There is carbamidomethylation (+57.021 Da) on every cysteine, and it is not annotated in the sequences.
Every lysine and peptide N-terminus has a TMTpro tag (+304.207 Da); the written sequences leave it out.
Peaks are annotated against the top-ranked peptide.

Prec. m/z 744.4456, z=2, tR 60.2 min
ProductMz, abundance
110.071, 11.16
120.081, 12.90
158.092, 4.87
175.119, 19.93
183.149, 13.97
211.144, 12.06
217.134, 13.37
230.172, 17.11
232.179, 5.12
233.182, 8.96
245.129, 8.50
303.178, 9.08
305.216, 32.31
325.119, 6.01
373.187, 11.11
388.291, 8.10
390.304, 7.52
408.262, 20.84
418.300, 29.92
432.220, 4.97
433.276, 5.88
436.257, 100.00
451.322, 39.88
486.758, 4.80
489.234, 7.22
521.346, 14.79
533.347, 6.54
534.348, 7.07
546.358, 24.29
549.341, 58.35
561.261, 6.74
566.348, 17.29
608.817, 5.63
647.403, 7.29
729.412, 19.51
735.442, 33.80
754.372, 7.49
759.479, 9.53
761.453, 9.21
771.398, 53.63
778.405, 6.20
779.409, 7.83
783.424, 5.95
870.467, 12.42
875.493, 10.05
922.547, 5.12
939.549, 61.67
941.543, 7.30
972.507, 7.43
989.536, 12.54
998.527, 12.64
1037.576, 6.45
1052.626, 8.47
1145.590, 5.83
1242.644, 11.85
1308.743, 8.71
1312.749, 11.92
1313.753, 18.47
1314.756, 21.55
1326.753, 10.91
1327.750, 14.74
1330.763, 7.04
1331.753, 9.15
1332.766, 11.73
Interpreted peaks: 436.26 [b1+]; 939.55 [y5+]; 549.34 [b2+]; 451.32 [y1+]; 735.44 [parent-H2O++]; 305.22 [tag ion]; 408.26 [a1+]; 729.41 [y3+]; 566.35 [y2+]; 521.35 [a2+]; 759.48 [b4+]; 1052.63 [y6+]; 489.23 [int. PLYD]; 1037.58 [b6+]; 922.55 [b5+]
Best candidate: MIPLYDK
Estimated confidence: 95%
Could also be: none close
Mods: only the fixed ones
Calculated monoisotopic mass: 1486.8715 Da
Explained intensity: 44%
Bonds covered: 5 of 6
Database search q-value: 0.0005
Precursor neutral mass: 1486.877 Da
Cleavage: one end was not made by the enzyme
Stretches of unproven order: P3-L4

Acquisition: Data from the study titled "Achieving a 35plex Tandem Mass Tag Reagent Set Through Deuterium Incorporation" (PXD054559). The sample originates from Homo sapiens. The sample: material: cells. The sample was digested using trypsin. MS2 fragmentation method: HCD.